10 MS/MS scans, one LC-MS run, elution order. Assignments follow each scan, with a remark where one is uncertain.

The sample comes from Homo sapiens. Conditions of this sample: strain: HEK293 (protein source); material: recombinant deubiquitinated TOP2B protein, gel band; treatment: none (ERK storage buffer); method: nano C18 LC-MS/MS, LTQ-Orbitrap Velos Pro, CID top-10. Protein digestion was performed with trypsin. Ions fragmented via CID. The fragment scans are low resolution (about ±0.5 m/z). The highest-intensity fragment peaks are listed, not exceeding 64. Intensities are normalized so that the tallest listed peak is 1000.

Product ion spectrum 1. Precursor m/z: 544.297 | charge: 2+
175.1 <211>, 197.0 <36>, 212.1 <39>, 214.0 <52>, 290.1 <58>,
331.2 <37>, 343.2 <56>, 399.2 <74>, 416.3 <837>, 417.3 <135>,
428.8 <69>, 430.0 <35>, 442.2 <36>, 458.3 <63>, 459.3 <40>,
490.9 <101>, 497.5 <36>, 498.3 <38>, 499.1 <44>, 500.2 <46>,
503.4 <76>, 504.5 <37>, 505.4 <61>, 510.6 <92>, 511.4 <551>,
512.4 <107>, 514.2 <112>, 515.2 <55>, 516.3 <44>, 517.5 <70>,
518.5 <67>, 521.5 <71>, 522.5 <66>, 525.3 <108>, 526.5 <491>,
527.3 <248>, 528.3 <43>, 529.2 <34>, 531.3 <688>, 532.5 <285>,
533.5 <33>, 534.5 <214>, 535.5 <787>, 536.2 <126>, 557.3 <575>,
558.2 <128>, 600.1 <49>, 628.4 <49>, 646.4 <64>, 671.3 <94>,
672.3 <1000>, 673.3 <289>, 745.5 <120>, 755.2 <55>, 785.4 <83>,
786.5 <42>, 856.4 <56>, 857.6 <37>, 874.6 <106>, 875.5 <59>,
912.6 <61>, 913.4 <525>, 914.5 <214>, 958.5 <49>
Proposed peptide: GREVN[Deamidated]DLKR (0.99)
Chemical formula: C44H78N16O16 | Protein's organism: Homo sapiens | Neutral mass: 1086.579 Da
Peak labels:
175.1 <211> y1, 197.0 <36> b2-17, 212.1 <39> n/a, 214.0 <52> n/a, 290.1 <58> n/a,
331.2 <37> n/a, 343.2 <56> b3, 399.2 <74> y3-17, 416.3 <837> y3, 417.3 <135> y3 M+1,
428.8 <69> n/a, 430.0 <35> n/a, 442.2 <36> b4, 458.3 <63> n/a, 459.3 <40> n/a,
490.9 <101> n/a, 497.5 <36> n/a, 498.3 <38> n/a, 499.1 <44> n/a, 500.2 <46> n/a,
503.4 <76> n/a, 504.5 <37> n/a, 505.4 <61> n/a, 510.6 <92> n/a, 511.4 <551> n/a,
512.4 <107> n/a, 514.2 <112> n/a, 515.2 <55> n/a, 516.3 <44> n/a, 517.5 <70> n/a,
518.5 <67> n/a, 521.5 <71> n/a, 522.5 <66> n/a, 525.3 <108> n/a, 526.5 <491> n/a,
527.3 <248> n/a, 528.3 <43> n/a, 529.2 <34> n/a, 531.3 <688> y4, 532.5 <285> y4 M+1,
533.5 <33> n/a, 534.5 <214> n/a, 535.5 <787> parent-18^2+, 536.2 <126> parent-17^2+, 557.3 <575> b5,
558.2 <128> b5 M+1, 600.1 <49> n/a, 628.4 <49> y5-18, 646.4 <64> y5, 671.3 <94> n/a,
672.3 <1000> b6, 673.3 <289> b6 M+1, 745.5 <120> y6, 755.2 <55> n/a, 785.4 <83> b7,
786.5 <42> b7 M+1, 856.4 <56> y7-18, 857.6 <37> n/a, 874.6 <106> y7, 875.5 <59> y7 M+1,
912.6 <61> n/a, 913.4 <525> b8, 914.5 <214> b8 M+1, 958.5 <49> n/a

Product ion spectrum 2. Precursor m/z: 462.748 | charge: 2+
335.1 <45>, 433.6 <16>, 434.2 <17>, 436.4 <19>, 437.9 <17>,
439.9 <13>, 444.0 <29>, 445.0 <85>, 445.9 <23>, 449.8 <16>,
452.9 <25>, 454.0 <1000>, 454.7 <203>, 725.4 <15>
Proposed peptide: none found
Neutral mass: 923.481 Da

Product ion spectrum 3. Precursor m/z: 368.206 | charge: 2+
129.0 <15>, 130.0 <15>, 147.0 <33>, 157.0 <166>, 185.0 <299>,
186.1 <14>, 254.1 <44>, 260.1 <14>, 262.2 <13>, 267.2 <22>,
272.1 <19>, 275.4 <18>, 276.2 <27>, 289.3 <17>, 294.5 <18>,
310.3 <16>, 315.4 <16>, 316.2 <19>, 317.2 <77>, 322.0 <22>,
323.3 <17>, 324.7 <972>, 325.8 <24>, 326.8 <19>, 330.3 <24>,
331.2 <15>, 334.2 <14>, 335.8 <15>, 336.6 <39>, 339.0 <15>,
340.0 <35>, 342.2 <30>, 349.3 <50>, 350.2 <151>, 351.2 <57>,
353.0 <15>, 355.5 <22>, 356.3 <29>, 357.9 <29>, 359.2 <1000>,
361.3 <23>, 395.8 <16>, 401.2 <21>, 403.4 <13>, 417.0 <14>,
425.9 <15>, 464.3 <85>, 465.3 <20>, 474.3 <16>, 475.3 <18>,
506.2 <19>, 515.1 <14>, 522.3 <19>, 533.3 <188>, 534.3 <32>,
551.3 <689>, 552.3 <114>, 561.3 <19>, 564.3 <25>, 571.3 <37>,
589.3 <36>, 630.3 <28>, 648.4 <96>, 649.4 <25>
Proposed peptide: SPSFGLK (0.99)
Chemical formula: C34H54N8O10 | Protein's organism: Homo sapiens | Neutral mass: 734.397 Da
Peak labels:
129.0 <15> n/a, 130.0 <15> n/a, 147.0 <33> y1, 157.0 <166> a2, 185.0 <299> b2,
186.1 <14> n/a, 254.1 <44> b3-18, 260.1 <14> n/a, 262.2 <13> n/a, 267.2 <22> n/a,
272.1 <19> n/a, 275.4 <18> n/a, 276.2 <27> y5^2+, 289.3 <17> n/a, 294.5 <18> n/a,
310.3 <16> n/a, 315.4 <16> n/a, 316.2 <19> n/a, 317.2 <77> y3, 322.0 <22> n/a,
323.3 <17> n/a, 324.7 <972> y6^2+, 325.8 <24> n/a, 326.8 <19> n/a, 330.3 <24> n/a,
331.2 <15> n/a, 334.2 <14> n/a, 335.8 <15> n/a, 336.6 <39> n/a, 339.0 <15> n/a,
340.0 <35> n/a, 342.2 <30> n/a, 349.3 <50> n/a, 350.2 <151> n/a, 351.2 <57> n/a,
353.0 <15> n/a, 355.5 <22> n/a, 356.3 <29> n/a, 357.9 <29> n/a, 359.2 <1000> parent-18^2+,
361.3 <23> n/a, 395.8 <16> n/a, 401.2 <21> b4-18, 403.4 <13> n/a, 417.0 <14> n/a,
425.9 <15> n/a, 464.3 <85> y4, 465.3 <20> y4 M+1, 474.3 <16> n/a, 475.3 <18> n/a,
506.2 <19> n/a, 515.1 <14> n/a, 522.3 <19> n/a, 533.3 <188> y5-18, 534.3 <32> n/a,
551.3 <689> y5, 552.3 <114> y5 M+1, 561.3 <19> n/a, 564.3 <25> n/a, 571.3 <37> b6-18,
589.3 <36> b6, 630.3 <28> y6-18, 648.4 <96> y6, 649.4 <25> y6 M+1

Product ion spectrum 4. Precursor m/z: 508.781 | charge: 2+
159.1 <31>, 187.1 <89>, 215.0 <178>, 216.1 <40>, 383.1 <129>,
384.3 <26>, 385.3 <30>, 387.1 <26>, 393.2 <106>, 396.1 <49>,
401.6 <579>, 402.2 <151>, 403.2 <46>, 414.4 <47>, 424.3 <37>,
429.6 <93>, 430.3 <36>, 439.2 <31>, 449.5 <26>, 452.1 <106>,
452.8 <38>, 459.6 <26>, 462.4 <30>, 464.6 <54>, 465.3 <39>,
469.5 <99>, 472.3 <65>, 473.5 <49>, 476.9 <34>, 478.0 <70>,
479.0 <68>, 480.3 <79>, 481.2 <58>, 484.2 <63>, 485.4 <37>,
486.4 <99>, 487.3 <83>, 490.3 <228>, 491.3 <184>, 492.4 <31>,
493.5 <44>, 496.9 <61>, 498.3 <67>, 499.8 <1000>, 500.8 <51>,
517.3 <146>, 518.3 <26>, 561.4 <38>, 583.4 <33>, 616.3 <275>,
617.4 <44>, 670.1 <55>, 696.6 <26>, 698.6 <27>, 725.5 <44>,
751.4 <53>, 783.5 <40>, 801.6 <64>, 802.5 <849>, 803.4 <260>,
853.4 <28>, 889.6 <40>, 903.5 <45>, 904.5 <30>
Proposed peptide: LTWVNNAAK (0.99)
Chemical formula: C46H73N13O13 | Protein's organism: Homo sapiens | Neutral mass: 1015.547 Da
Peak labels:
159.1 <31> immonium W, 187.1 <89> a2, 215.0 <178> b2, 216.1 <40> n/a, 383.1 <129> b3-18,
384.3 <26> b3-18 M+1, 385.3 <30> n/a, 387.1 <26> n/a, 393.2 <106> n/a, 396.1 <49> n/a,
401.6 <579> y7^2+, 402.2 <151> n/a, 403.2 <46> n/a, 414.4 <47> n/a, 424.3 <37> n/a,
429.6 <93> n/a, 430.3 <36> n/a, 439.2 <31> n/a, 449.5 <26> n/a, 452.1 <106> y8^2+,
452.8 <38> n/a, 459.6 <26> n/a, 462.4 <30> n/a, 464.6 <54> n/a, 465.3 <39> n/a,
469.5 <99> n/a, 472.3 <65> n/a, 473.5 <49> n/a, 476.9 <34> n/a, 478.0 <70> n/a,
479.0 <68> n/a, 480.3 <79> n/a, 481.2 <58> n/a, 484.2 <63> n/a, 485.4 <37> n/a,
486.4 <99> n/a, 487.3 <83> n/a, 490.3 <228> n/a, 491.3 <184> n/a, 492.4 <31> n/a,
493.5 <44> n/a, 496.9 <61> n/a, 498.3 <67> n/a, 499.8 <1000> parent-18^2+, 500.8 <51> n/a,
517.3 <146> y5, 518.3 <26> y5 M+1, 561.4 <38> n/a, 583.4 <33> n/a, 616.3 <275> y6,
617.4 <44> y6 M+1, 670.1 <55> n/a, 696.6 <26> n/a, 698.6 <27> n/a, 725.5 <44> n/a,
751.4 <53> n/a, 783.5 <40> n/a, 801.6 <64> n/a, 802.5 <849> y7, 803.4 <260> y7 M+1,
853.4 <28> b8-17, 889.6 <40> n/a, 903.5 <45> y8, 904.5 <30> y8 M+1

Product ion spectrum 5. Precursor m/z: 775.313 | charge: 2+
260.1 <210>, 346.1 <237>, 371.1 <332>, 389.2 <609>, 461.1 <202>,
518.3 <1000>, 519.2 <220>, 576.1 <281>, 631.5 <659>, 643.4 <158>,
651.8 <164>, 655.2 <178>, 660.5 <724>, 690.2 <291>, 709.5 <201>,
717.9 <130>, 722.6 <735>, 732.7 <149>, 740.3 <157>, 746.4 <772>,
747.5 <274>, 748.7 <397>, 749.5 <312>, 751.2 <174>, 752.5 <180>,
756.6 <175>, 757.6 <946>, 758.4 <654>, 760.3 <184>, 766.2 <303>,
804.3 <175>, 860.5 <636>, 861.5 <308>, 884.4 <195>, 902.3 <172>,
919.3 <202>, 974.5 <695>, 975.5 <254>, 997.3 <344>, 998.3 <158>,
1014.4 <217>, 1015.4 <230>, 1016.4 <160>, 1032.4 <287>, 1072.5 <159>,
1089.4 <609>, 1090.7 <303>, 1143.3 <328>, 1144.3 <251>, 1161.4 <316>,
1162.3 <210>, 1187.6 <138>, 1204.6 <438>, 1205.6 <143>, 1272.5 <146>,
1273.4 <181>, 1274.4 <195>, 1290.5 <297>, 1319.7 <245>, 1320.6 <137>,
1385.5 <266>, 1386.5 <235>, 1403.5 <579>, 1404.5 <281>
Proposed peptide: DDDDDNNDLEELK (0.99)
Chemical formula: C60H92N16O32 | Protein's organism: Homo sapiens | Neutral mass: 1548.611 Da
Peak labels:
260.1 <210> y2, 346.1 <237> b3, 371.1 <332> n/a, 389.2 <609> y3, 461.1 <202> b4,
518.3 <1000> y4, 519.2 <220> y4 M+1, 576.1 <281> b5, 631.5 <659> y5, 643.4 <158> n/a,
651.8 <164> n/a, 655.2 <178> n/a, 660.5 <724> y11^2+, 690.2 <291> b6, 709.5 <201> n/a,
717.9 <130> y12^2+, 722.6 <735> n/a, 732.7 <149> n/a, 740.3 <157> n/a, 746.4 <772> y6,
747.5 <274> y6 M+1, 748.7 <397> n/a, 749.5 <312> n/a, 751.2 <174> n/a, 752.5 <180> n/a,
756.6 <175> n/a, 757.6 <946> n/a, 758.4 <654> n/a, 760.3 <184> n/a, 766.2 <303> parent-18^2+,
804.3 <175> b7, 860.5 <636> y7, 861.5 <308> y7 M+1, 884.4 <195> n/a, 902.3 <172> b8-17,
919.3 <202> b8, 974.5 <695> y8, 975.5 <254> y8 M+1, 997.3 <344> n/a, 998.3 <158> n/a,
1014.4 <217> b9-18, 1015.4 <230> b9-17, 1016.4 <160> b9-17 M+1, 1032.4 <287> b9, 1072.5 <159> y9-17,
1089.4 <609> y9, 1090.7 <303> n/a, 1143.3 <328> n/a, 1144.3 <251> n/a, 1161.4 <316> b10,
1162.3 <210> b10 M+1, 1187.6 <138> n/a, 1204.6 <438> y10, 1205.6 <143> y10 M+1, 1272.5 <146> n/a,
1273.4 <181> b11-17, 1274.4 <195> n/a, 1290.5 <297> b11, 1319.7 <245> n/a, 1320.6 <137> n/a,
1385.5 <266> b12-18, 1386.5 <235> n/a, 1403.5 <579> b12, 1404.5 <281> b12 M+1

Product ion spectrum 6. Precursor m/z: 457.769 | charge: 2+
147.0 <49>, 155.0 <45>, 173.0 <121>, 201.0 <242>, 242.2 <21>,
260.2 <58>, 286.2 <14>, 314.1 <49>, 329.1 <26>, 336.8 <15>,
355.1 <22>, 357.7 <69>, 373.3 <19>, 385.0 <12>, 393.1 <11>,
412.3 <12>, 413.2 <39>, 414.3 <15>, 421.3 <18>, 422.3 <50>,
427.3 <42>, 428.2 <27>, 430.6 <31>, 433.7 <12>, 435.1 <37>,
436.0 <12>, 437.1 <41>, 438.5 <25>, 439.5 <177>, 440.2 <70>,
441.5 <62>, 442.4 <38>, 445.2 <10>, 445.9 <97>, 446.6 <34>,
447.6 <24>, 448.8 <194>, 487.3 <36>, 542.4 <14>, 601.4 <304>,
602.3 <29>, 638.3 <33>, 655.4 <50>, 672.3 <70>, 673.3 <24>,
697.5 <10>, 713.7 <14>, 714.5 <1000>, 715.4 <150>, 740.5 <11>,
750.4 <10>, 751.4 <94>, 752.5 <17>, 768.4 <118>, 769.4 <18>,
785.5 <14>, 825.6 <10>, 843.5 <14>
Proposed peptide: AEINNIIK (0.99)
Chemical formula: C40H71N11O13 | Neutral mass: 913.523 Da
Peak labels:
147.0 <49> y1, 155.0 <45> n/a, 173.0 <121> a2, 201.0 <242> b2, 242.2 <21> y2-18,
260.2 <58> y2, 286.2 <14> n/a, 314.1 <49> b3, 329.1 <26> n/a, 336.8 <15> n/a,
355.1 <22> n/a, 357.7 <69> y6^2+, 373.3 <19> n/a, 385.0 <12> n/a, 393.1 <11> n/a,
412.3 <12> n/a, 413.2 <39> n/a, 414.3 <15> n/a, 421.3 <18> n/a, 422.3 <50> y7^2+,
427.3 <42> n/a, 428.2 <27> b4, 430.6 <31> n/a, 433.7 <12> n/a, 435.1 <37> n/a,
436.0 <12> n/a, 437.1 <41> n/a, 438.5 <25> n/a, 439.5 <177> n/a, 440.2 <70> n/a,
441.5 <62> n/a, 442.4 <38> n/a, 445.2 <10> n/a, 445.9 <97> n/a, 446.6 <34> n/a,
447.6 <24> n/a, 448.8 <194> parent-18^2+, 487.3 <36> y4, 542.4 <14> n/a, 601.4 <304> y5,
602.3 <29> y5 M+1, 638.3 <33> b6-17, 655.4 <50> b6, 672.3 <70> n/a, 673.3 <24> n/a,
697.5 <10> n/a, 713.7 <14> n/a, 714.5 <1000> y6, 715.4 <150> y6 M+1, 740.5 <11> n/a,
750.4 <10> n/a, 751.4 <94> b7-17, 752.5 <17> b7-17 M+1, 768.4 <118> b7, 769.4 <18> b7 M+1,
785.5 <14> n/a, 825.6 <10> n/a, 843.5 <14> n/a

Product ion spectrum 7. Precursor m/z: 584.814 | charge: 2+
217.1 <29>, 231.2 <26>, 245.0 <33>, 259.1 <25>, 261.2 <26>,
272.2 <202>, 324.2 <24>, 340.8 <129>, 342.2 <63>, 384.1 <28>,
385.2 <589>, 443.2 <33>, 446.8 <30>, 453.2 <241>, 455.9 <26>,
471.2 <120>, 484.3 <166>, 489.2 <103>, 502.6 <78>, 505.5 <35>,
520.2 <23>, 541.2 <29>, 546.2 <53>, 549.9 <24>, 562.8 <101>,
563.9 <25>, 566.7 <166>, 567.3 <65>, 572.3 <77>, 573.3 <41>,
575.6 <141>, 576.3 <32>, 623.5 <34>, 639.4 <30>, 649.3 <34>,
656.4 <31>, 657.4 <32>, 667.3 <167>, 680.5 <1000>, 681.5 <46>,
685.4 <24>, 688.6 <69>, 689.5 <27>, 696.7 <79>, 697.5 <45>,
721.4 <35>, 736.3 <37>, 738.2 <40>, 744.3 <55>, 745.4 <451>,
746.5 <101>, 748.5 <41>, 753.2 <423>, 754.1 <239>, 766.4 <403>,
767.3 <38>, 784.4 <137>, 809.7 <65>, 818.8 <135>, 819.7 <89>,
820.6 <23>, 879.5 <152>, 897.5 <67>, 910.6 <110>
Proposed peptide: EETEPVVIPR (0.99)
Chemical formula: C51H85N13O18 | Protein's organism: Homo sapiens | Neutral mass: 1167.613 Da
Peak labels:
217.1 <29> n/a, 231.2 <26> a2, 245.0 <33> n/a, 259.1 <25> b2, 261.2 <26> n/a,
272.2 <202> y2, 324.2 <24> n/a, 340.8 <129> y6^2+, 342.2 <63> b3-18, 384.1 <28> n/a,
385.2 <589> y3, 443.2 <33> n/a, 446.8 <30> n/a, 453.2 <241> n/a, 455.9 <26> n/a,
471.2 <120> b4-18, 484.3 <166> y4, 489.2 <103> b4, 502.6 <78> n/a, 505.5 <35> n/a,
520.2 <23> n/a, 541.2 <29> n/a, 546.2 <53> n/a, 549.9 <24> n/a, 562.8 <101> n/a,
563.9 <25> n/a, 566.7 <166> n/a, 567.3 <65> n/a, 572.3 <77> n/a, 573.3 <41> n/a,
575.6 <141> n/a, 576.3 <32> n/a, 623.5 <34> n/a, 639.4 <30> n/a, 649.3 <34> n/a,
656.4 <31> n/a, 657.4 <32> n/a, 667.3 <167> b6-18, 680.5 <1000> y6, 681.5 <46> y6 M+1,
685.4 <24> b6, 688.6 <69> n/a, 689.5 <27> n/a, 696.7 <79> n/a, 697.5 <45> n/a,
721.4 <35> n/a, 736.3 <37> n/a, 738.2 <40> n/a, 744.3 <55> n/a, 745.4 <451> n/a,
746.5 <101> n/a, 748.5 <41> n/a, 753.2 <423> n/a, 754.1 <239> n/a, 766.4 <403> b7-18,
767.3 <38> b7-18 M+1, 784.4 <137> b7, 809.7 <65> n/a, 818.8 <135> n/a, 819.7 <89> n/a,
820.6 <23> n/a, 879.5 <152> b8-18, 897.5 <67> b8, 910.6 <110> y8

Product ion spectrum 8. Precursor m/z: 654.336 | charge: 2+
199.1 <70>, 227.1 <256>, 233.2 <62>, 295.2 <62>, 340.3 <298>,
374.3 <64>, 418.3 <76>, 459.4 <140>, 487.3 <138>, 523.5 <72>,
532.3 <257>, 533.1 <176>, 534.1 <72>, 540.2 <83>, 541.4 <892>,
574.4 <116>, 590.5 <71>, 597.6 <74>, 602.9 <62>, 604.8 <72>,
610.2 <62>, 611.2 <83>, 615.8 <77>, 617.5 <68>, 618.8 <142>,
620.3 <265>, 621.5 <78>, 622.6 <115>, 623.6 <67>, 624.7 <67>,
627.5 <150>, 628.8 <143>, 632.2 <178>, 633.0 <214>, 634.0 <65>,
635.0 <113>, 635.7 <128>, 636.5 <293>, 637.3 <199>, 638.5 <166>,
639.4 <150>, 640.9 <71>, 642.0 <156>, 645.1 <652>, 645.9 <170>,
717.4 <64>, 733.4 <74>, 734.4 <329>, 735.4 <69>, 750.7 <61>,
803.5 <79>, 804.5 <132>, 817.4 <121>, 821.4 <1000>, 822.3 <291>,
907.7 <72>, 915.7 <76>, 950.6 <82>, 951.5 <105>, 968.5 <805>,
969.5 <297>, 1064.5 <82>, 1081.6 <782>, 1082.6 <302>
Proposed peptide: LILFSNSDNER (0.99)
Chemical formula: C56H90N16O20 | Neutral mass: 1306.657 Da
Peak labels:
199.1 <70> a2, 227.1 <256> b2, 233.2 <62> n/a, 295.2 <62> n/a, 340.3 <298> b3,
374.3 <64> n/a, 418.3 <76> y3, 459.4 <140> a4, 487.3 <138> b4, 523.5 <72> n/a,
532.3 <257> n/a, 533.1 <176> n/a, 534.1 <72> n/a, 540.2 <83> n/a, 541.4 <892> y9^2+,
574.4 <116> b5, 590.5 <71> n/a, 597.6 <74> n/a, 602.9 <62> n/a, 604.8 <72> n/a,
610.2 <62> n/a, 611.2 <83> n/a, 615.8 <77> n/a, 617.5 <68> n/a, 618.8 <142> n/a,
620.3 <265> y5, 621.5 <78> n/a, 622.6 <115> n/a, 623.6 <67> n/a, 624.7 <67> n/a,
627.5 <150> n/a, 628.8 <143> n/a, 632.2 <178> n/a, 633.0 <214> n/a, 634.0 <65> n/a,
635.0 <113> n/a, 635.7 <128> n/a, 636.5 <293> n/a, 637.3 <199> n/a, 638.5 <166> n/a,
639.4 <150> n/a, 640.9 <71> n/a, 642.0 <156> n/a, 645.1 <652> parent-18^2+, 645.9 <170> n/a,
717.4 <64> y6-17, 733.4 <74> n/a, 734.4 <329> y6, 735.4 <69> y6 M+1, 750.7 <61> n/a,
803.5 <79> n/a, 804.5 <132> n/a, 817.4 <121> n/a, 821.4 <1000> y7, 822.3 <291> y7 M+1,
907.7 <72> n/a, 915.7 <76> n/a, 950.6 <82> n/a, 951.5 <105> n/a, 968.5 <805> y8,
969.5 <297> y8 M+1, 1064.5 <82> y9-17, 1081.6 <782> y9, 1082.6 <302> y9 M+1

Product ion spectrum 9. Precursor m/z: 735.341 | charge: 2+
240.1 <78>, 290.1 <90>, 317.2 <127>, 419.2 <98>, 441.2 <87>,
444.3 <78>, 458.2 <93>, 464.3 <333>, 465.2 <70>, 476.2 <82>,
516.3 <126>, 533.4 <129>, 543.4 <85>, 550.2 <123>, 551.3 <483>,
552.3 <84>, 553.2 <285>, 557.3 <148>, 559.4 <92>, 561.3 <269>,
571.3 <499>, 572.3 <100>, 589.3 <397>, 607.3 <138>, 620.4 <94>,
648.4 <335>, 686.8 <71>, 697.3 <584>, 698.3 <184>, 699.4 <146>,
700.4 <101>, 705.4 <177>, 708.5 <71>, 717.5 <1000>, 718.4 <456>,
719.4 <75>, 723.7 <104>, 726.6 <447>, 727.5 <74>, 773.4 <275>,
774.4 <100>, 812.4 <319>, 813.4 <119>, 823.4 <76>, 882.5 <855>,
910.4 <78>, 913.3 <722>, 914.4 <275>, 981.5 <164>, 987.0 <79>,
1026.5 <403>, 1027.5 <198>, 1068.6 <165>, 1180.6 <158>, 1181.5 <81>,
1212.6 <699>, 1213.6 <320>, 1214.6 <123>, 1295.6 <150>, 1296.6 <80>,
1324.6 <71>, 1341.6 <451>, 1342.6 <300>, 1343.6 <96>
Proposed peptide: KEWLTN[Deamidated]FMEDR (0.99)
Chemical formula: C65H96N16O21S | Neutral mass: 1468.667 Da
Peak labels:
240.1 <78> b2-18, 290.1 <90> y2, 317.2 <127> n/a, 419.2 <98> y3, 441.2 <87> n/a,
444.3 <78> b3, 458.2 <93> n/a, 464.3 <333> n/a, 465.2 <70> n/a, 476.2 <82> n/a,
516.3 <126> n/a, 533.4 <129> n/a, 543.4 <85> n/a, 550.2 <123> y4, 551.3 <483> n/a,
552.3 <84> n/a, 553.2 <285> n/a, 557.3 <148> b4, 559.4 <92> n/a, 561.3 <269> n/a,
571.3 <499> n/a, 572.3 <100> n/a, 589.3 <397> n/a, 607.3 <138> n/a, 620.4 <94> n/a,
648.4 <335> b10^2+, 686.8 <71> n/a, 697.3 <584> y5, 698.3 <184> y5 M+1, 699.4 <146> n/a,
700.4 <101> n/a, 705.4 <177> n/a, 708.5 <71> n/a, 717.5 <1000> n/a, 718.4 <456> n/a,
719.4 <75> n/a, 723.7 <104> n/a, 726.6 <447> parent-18^2+, 727.5 <74> n/a, 773.4 <275> b6,
774.4 <100> b6 M+1, 812.4 <319> y6, 813.4 <119> y6 M+1, 823.4 <76> n/a, 882.5 <855> n/a,
910.4 <78> n/a, 913.3 <722> y7, 914.4 <275> y7 M+1, 981.5 <164> n/a, 987.0 <79> n/a,
1026.5 <403> y8, 1027.5 <198> y8 M+1, 1068.6 <165> n/a, 1180.6 <158> b9, 1181.5 <81> b9 M+1,
1212.6 <699> y9, 1213.6 <320> y9 M+1, 1214.6 <123> n/a, 1295.6 <150> b10, 1296.6 <80> b10 M+1,
1324.6 <71> y10-17, 1341.6 <451> y10, 1342.6 <300> y10 M+1, 1343.6 <96> n/a

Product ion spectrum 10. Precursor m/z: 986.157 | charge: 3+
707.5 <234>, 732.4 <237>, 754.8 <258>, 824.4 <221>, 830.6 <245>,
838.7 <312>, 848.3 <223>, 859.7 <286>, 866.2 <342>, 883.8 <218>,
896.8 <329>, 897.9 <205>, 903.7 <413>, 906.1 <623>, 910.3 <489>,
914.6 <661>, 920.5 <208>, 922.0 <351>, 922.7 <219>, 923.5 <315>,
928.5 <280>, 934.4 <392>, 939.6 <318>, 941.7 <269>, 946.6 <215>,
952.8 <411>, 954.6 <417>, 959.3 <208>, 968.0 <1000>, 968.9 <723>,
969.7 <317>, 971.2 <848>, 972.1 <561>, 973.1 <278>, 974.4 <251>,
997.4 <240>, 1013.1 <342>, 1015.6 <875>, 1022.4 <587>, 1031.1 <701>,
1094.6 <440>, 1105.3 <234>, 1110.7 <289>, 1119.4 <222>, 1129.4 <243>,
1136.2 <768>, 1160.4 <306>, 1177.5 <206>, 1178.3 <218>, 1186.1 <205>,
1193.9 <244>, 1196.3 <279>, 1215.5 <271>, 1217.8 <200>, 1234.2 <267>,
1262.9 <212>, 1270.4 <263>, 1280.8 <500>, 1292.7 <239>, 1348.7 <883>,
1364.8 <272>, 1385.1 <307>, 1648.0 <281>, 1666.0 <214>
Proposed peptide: LLGLPEDYLYGQTTTYLTYN[Deamidated]DFINK (0.65); alternatively LLGLPEDYLYGQTTTYLTYNDFIN[Deamidated]K (0.20); alternatively another sequence or form (0.15)
Protein's organism: Homo sapiens | Neutral mass: 2955.449 Da
Peak labels (first sequence):
707.5 <234> n/a, 732.4 <237> b13^2+, 754.8 <258> n/a, 824.4 <221> b15-18^2+, 830.6 <245> n/a,
838.7 <312> n/a, 848.3 <223> n/a, 859.7 <286> n/a, 866.2 <342> n/a, 883.8 <218> n/a,
896.8 <329> n/a, 897.9 <205> n/a, 903.7 <413> n/a, 906.1 <623> b16-18^2+, 910.3 <489> n/a,
914.6 <661> y7, 920.5 <208> n/a, 922.0 <351> n/a, 922.7 <219> n/a, 923.5 <315> n/a,
928.5 <280> n/a, 934.4 <392> n/a, 939.6 <318> n/a, 941.7 <269> n/a, 946.6 <215> n/a,
952.8 <411> n/a, 954.6 <417> n/a, 959.3 <208> n/a, 968.0 <1000> n/a, 968.9 <723> n/a,
969.7 <317> n/a, 971.2 <848> n/a, 972.1 <561> n/a, 973.1 <278> n/a, 974.4 <251> n/a,
997.4 <240> n/a, 1013.1 <342> b18-18^2+, 1015.6 <875> y8, 1022.4 <587> b18^2+, 1031.1 <701> n/a,
1094.6 <440> b19-18^2+, 1105.3 <234> n/a, 1110.7 <289> n/a, 1119.4 <222> n/a, 1129.4 <243> n/a,
1136.2 <768> n/a, 1160.4 <306> n/a, 1177.5 <206> b10, 1178.3 <218> n/a, 1186.1 <205> n/a,
1193.9 <244> n/a, 1196.3 <279> n/a, 1215.5 <271> n/a, 1217.8 <200> n/a, 1234.2 <267> n/a,
1262.9 <212> n/a, 1270.4 <263> n/a, 1280.8 <500> y21^2+, 1292.7 <239> n/a, 1348.7 <883> b23^2+,
1364.8 <272> n/a, 1385.1 <307> n/a, 1648.0 <281> n/a, 1666.0 <214> b15